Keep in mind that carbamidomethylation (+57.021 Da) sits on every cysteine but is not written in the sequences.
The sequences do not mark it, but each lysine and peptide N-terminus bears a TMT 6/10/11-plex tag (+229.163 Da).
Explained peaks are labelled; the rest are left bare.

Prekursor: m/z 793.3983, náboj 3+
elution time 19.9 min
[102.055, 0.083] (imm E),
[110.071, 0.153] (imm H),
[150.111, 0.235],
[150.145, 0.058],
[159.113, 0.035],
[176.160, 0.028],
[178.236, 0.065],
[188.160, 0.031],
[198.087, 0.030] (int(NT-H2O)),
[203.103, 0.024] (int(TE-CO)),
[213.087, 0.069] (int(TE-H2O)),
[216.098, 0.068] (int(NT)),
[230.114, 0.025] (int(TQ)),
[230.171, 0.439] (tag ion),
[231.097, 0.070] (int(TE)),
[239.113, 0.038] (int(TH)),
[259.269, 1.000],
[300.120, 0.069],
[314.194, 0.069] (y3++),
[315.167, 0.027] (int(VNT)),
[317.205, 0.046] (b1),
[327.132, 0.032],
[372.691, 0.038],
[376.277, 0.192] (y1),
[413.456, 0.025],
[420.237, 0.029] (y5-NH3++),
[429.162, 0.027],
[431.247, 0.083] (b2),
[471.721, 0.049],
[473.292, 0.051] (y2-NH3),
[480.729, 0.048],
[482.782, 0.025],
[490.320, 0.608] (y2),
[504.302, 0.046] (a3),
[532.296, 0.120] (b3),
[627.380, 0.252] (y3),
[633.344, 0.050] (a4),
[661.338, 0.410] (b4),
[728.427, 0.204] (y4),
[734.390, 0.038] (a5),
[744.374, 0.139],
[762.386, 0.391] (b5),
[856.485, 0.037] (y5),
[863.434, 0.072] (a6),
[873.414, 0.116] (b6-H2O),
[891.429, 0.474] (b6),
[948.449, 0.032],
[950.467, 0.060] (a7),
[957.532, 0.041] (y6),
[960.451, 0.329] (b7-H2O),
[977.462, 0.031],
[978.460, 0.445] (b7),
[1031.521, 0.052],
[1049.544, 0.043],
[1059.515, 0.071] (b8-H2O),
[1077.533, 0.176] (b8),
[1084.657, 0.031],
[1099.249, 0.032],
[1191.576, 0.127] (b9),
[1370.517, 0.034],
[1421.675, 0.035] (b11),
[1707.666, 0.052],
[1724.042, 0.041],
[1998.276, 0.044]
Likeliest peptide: SNTETESVNTETQTHNK (99%)
Modified residues: only the fixed ones | Molecular formula: C91[13C]8H162N26[15N]2O39 | Calculated mass: 2377.1763 Da | Explained intensity: 71% | Cleavages seen: 15 of 16 | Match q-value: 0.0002 | Source protein: Uncharacterized protein YozQ (yozQ, Q7WY68) | Species: Bacillus subtilis | Order taken from the database: T10-E11

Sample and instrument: Source species: Bacillus subtilis PY79. Experimental condition: strain: PY79; material: mature spores; extract: high pH reversed-phase peptide fraction; fraction: 1. Proteolytic enzyme: trypsin. MS used: Orbitrap Fusion.